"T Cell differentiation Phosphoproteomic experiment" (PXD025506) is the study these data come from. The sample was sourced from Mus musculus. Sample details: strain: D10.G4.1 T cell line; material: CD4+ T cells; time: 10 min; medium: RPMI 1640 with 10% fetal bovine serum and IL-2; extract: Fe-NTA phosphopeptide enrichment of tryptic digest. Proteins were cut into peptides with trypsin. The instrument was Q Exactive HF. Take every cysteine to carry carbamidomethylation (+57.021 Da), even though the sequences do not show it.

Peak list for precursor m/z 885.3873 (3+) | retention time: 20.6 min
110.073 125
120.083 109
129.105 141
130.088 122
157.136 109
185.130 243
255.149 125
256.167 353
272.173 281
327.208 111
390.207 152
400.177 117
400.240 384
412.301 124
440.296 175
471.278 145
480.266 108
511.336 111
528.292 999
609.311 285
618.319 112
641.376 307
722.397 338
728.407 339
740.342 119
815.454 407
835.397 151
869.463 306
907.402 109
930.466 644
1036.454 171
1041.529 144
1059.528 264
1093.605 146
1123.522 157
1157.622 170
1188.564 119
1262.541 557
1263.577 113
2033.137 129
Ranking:
- ALSHAELFGDES(ph)EEEDSSLGAGAPR (0.90)
Precursor error: +8.3 ppm
Explained intensity: 65%
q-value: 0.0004
Neutral mass: 2653.140 Da
Residues whose order the peaks leave open: A1-L2, S3-A5, G9-D10, E11-E13, G22-A23, P24-R25
Fragment assignments:
y2: 272.173
y4: 400.240
y5: 471.278
y6: 528.292
y7: 641.376
y8: 728.407
y9: 815.454
y10: 930.466
y11: 1059.528
y12: 1188.564
b2: 185.130
b5: 480.266
b6: 609.311
b7: 722.397
b8: 869.463
b10: 1041.529
y2-NH3: 255.149
a2: 157.136
int(ELF): 390.207
imm(H): 110.073
imm(F): 120.083